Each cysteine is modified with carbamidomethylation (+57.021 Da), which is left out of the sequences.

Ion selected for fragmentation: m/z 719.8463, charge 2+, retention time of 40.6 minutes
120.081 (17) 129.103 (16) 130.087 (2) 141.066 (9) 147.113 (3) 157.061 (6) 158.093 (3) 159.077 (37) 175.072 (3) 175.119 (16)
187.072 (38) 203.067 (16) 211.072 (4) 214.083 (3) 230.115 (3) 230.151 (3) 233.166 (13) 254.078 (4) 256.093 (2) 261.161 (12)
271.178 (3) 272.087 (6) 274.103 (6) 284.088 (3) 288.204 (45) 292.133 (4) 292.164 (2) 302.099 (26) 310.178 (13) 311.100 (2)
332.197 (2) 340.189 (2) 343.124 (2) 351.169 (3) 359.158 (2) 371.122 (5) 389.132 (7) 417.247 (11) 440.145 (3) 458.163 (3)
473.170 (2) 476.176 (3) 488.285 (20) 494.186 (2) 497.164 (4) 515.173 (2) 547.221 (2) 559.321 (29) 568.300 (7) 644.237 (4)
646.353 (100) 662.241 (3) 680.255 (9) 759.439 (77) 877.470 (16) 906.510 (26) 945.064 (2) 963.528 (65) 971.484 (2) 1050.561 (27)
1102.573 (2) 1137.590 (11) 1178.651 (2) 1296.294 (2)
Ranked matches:
#1 DADSSGFISAAELR [0.99]
Molecular formula: C60H95N17O24
Monoisotopic mass: 1437.6736 Da
Precursor mass error: +3.1 ppm
Intensity explained: 83%
Bond coverage: 12 of 13
Protein's organism: Homo sapiens
Interpreted peaks:
ion	m/z
y1	175.12
y2	288.20
y3	417.25
y4	488.29
y5	559.32
y6	646.35
y7	759.44
y8	906.51
y9	963.53
y10	1050.56
y11	1137.59
b2	187.07
b3	302.10
b4	389.13
b7	680.26
y1-NH3	158.09
y2-NH3	271.18
b3-H2O	284.09
b4-H2O	371.12
b6-H2O	515.17
b7-H2O	662.24
a2	159.08
a3	274.10
internal SS-H2O	157.06
internal SS	175.07
internal DS	203.07
internal SAA	230.12
internal FI-CO	233.17
internal FI	261.16
internal SGF	292.13
internal SAAE	359.16
imm(F)	120.08

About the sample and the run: organism=Homo sapiens. Note that fragmentation was by HCD.